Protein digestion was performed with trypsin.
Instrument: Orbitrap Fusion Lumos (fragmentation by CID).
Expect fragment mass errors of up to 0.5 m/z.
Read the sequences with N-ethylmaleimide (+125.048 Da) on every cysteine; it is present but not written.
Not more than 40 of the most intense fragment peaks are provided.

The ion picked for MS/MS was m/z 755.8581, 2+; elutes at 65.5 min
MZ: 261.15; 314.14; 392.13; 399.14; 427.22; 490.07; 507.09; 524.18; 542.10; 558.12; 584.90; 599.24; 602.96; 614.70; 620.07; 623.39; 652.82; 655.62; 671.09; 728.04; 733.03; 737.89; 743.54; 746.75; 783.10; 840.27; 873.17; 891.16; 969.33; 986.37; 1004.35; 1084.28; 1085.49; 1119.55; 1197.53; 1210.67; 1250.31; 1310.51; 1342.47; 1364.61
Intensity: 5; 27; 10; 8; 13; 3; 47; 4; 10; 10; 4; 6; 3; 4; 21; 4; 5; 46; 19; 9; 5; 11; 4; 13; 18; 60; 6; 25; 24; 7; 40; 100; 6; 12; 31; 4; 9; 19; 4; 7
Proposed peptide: AELIDEGYIDMNK - 0.99
Mods: none | Precursor error: -0.3 ppm | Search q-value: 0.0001 | Measured neutral mass: 1509.702 Da | Stretches of unproven order: A1-E2
Annotated peaks: y2 at 261.15, y3 at 392.13, y4 at 507.09, y5 at 620.07, y6 at 783.10, y7 at 840.27, y8 at 969.33, y9 at 1084.28, y10 at 1197.53, y10(2+) at 599.24, y11 at 1310.51, y11(2+) at 655.62, b3 at 314.14, b4 at 427.22, b5 at 542.10, b6 at 671.09, b7 at 728.04, b8 at 891.16, b9 at 1004.35, b10 at 1119.55, b11 at 1250.31, b12 at 1364.61, y4-NH3 at 490.07, b5-H2O at 524.18, b8-H2O at 873.17, b9-H2O at 986.37, a4 at 399.14, p-H2O(2+) at 746.75